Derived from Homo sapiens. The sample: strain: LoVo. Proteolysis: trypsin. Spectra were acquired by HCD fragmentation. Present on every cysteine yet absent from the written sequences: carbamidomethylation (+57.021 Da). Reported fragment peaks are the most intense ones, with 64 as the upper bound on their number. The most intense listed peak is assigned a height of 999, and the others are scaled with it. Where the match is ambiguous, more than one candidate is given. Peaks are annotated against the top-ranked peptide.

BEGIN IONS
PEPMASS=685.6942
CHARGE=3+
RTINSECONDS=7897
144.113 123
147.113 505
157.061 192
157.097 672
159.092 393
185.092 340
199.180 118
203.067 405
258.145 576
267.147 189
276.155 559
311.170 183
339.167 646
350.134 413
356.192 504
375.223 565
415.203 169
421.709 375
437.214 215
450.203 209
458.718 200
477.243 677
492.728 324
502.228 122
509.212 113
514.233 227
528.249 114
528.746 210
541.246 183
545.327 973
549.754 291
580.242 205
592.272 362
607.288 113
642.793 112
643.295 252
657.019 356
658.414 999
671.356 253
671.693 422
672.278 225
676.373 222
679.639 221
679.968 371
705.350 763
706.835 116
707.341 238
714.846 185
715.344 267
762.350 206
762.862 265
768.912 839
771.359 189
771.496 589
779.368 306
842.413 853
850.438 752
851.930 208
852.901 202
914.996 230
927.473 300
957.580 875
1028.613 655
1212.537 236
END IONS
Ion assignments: 147.113 -> y1, 276.155 -> y2, 375.223 -> y3, 545.327 -> y5, 658.414 -> y6, 771.496 -> y7, 957.580 -> y8, 1028.613 -> y9, 768.912 -> y14++, 850.438 -> y15++, 356.192 -> b3, 450.203 -> b8++, 514.233 -> b9++, 549.754 -> b10++, 642.793 -> b11++, 258.145 -> y2-H2O, 339.167 -> b3-NH3, 502.228 -> b4-NH3, 350.134 -> internal YGE, 159.092 -> Imm-W
Leading candidate: (carb)-SPKYGEGHQAWIIGIVEK 99%
Elemental formula: C94H143N25O27
Calculated monoisotopic mass: 2054.0585 Da
Error: +1.1 ppm
Share of listed intensity explained: 47%
Protein match: Selenide, water dikinase 1 (SEPHS1, P49903)
Species: Homo sapiens